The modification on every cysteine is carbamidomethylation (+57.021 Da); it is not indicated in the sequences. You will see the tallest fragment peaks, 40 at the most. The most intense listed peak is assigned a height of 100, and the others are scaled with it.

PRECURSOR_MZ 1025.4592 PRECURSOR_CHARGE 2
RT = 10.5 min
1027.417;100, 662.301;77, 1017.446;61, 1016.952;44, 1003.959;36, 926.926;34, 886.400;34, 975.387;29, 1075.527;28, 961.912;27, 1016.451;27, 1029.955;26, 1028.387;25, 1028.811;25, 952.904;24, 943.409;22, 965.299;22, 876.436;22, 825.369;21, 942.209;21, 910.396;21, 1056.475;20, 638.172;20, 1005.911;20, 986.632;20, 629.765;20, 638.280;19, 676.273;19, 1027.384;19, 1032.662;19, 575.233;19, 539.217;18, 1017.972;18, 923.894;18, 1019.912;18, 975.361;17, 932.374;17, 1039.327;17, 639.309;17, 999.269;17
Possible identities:
1) TPSDHHNWQATLQNESGK (90%)
Modifications: none
Elemental formula: C86H128N28O31
Calculated mass: 2048.9300 Da
Mass error: -12.8 ppm
Residues whose order the peaks leave open: T1-D4, H5-W8, Q9-A10, Q13-S16, G17-K18
Explained peaks: b11-NH3++ at 629.77; b11++ at 638.28; y6 at 662.30; y14++ at 825.37; y8 at 876.44; b16++ at 923.89; b17-H2O++ at 943.41; b8 at 975.39; parent-H2O++ at 1016.45; parent-NH3++ at 1016.95; parent-NH3++ iso1 at 1017.45; y10 at 1075.53

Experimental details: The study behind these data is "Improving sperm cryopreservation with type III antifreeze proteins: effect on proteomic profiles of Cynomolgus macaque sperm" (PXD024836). Sample conditions: organism: Macaca fascicularis; material: sperm. Digested with trypsin. Acquisition was done on timsTOF Pro.